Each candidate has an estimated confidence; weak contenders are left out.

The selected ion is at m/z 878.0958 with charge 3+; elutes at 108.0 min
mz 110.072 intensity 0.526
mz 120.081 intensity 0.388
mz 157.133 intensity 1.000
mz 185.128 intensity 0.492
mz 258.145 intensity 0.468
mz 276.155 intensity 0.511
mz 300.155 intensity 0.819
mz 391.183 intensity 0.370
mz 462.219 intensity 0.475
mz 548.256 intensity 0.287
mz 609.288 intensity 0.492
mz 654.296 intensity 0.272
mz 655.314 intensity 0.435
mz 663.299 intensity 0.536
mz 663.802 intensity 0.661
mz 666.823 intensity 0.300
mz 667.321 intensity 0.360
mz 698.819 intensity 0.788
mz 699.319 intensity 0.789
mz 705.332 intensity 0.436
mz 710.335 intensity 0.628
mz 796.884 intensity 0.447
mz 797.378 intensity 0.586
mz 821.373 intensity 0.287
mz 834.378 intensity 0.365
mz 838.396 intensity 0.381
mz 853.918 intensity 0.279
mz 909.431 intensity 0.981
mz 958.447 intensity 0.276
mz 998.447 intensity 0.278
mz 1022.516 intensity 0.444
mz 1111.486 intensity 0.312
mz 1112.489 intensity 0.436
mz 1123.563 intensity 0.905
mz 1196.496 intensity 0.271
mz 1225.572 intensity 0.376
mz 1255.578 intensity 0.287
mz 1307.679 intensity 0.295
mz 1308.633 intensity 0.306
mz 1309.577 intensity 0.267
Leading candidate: ALDAFHM[+15.9949]GVHTEAITLAQTFADEK
Certainty: 99%
Mods: oxidation on M7; Molecular formula: C116H178N30O38S; Error: +0.6 ppm; Share of listed intensity explained: 74%; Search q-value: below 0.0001; Protein match: Hemolysin secretion protein (HCBAA847_2012, A0AAI8MNZ3); Position in protein: 365-388; Protein's organism: Helicobacter cinaedi; Neutral mass: 2631.266 Da
Marked peaks:
mz 110.072 intensity 0.526 H immonium
mz 120.081 intensity 0.388 F immonium
mz 157.133 intensity 1.000 a2
mz 185.128 intensity 0.492 b2
mz 258.145 intensity 0.468 y2-H2O
mz 276.155 intensity 0.511 y2
mz 300.155 intensity 0.819 b3
mz 391.183 intensity 0.370 y3
mz 462.219 intensity 0.475 y4
mz 548.256 intensity 0.287 b10 2+
mz 609.288 intensity 0.492 y5
mz 654.296 intensity 0.272 b12-H2O 2+
mz 655.314 intensity 0.435 b6
mz 663.299 intensity 0.536 b12 2+
mz 663.802 intensity 0.661 b12 2+ iso1
mz 666.823 intensity 0.300 n/a
mz 667.321 intensity 0.360 n/a
mz 698.819 intensity 0.788 b13 2+
mz 699.319 intensity 0.789 b13 2+ iso1
mz 705.332 intensity 0.436 n/a
mz 710.335 intensity 0.628 y6
mz 796.884 intensity 0.447 b15-H2O 2+
mz 797.378 intensity 0.586 n/a
mz 821.373 intensity 0.287 y7-NH3
mz 834.378 intensity 0.365 n/a
mz 838.396 intensity 0.381 y7
mz 853.918 intensity 0.279 n/a
mz 909.431 intensity 0.981 y8
mz 958.447 intensity 0.276 b9
mz 998.447 intensity 0.278 n/a
mz 1022.516 intensity 0.444 y9
mz 1111.486 intensity 0.312 n/a
mz 1112.489 intensity 0.436 n/a
mz 1123.563 intensity 0.905 y10
mz 1196.496 intensity 0.271 n/a
mz 1225.572 intensity 0.376 n/a
mz 1255.578 intensity 0.287 n/a
mz 1307.679 intensity 0.295 y12
mz 1308.633 intensity 0.306 n/a
mz 1309.577 intensity 0.267 n/a

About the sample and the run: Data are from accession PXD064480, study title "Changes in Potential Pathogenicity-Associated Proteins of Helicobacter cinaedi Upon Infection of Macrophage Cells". This one is from Helicobacter cinaedi CCUG 18818 = ATCC BAA-847. Conditions of this sample: strain: ATCC BAA-847. Cleavage enzyme: trypsin. Instrument | Q Exactive HF.